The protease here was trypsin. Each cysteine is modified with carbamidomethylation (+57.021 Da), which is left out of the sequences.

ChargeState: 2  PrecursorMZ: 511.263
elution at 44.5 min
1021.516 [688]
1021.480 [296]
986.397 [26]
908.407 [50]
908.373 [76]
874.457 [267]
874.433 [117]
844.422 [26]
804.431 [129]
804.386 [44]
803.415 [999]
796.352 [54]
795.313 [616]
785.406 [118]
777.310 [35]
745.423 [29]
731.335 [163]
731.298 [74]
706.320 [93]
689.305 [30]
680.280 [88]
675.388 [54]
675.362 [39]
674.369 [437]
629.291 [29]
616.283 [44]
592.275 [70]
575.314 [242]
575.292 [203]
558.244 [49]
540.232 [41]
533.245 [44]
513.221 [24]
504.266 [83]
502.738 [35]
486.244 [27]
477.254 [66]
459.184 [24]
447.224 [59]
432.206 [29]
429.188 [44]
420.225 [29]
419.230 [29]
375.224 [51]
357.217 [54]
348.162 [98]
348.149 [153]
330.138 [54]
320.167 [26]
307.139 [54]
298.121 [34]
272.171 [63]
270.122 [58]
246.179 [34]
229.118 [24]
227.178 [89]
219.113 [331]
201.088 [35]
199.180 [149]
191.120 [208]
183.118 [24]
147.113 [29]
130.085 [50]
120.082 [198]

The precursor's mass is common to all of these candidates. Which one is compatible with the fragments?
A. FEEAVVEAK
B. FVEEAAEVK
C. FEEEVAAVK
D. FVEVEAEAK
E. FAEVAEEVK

FAEVAEEVK (E). Count of matched b and y ions: 4 for A, 4 for B, 4 for C, 3 for D and 11 for E.

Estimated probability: 0.99
Annotation: 120.082 (F immonium), 130.085 (y1-NH3), 147.113 (y1), 191.120 (a2), 201.088 (int AE), 219.113 (b2), 229.118 (int EV), 246.179 (y2), 348.149 (b3), 357.217 (y3-H2O), 375.224 (y3), 419.230 (a4), 447.224 (b4), 504.266 (y4), 575.314 (y5), 629.291 (b6-H2O), 674.369 (y6), 785.406 (y7-H2O), 803.415 (y7), 874.457 (y8), 1021.516 (parent)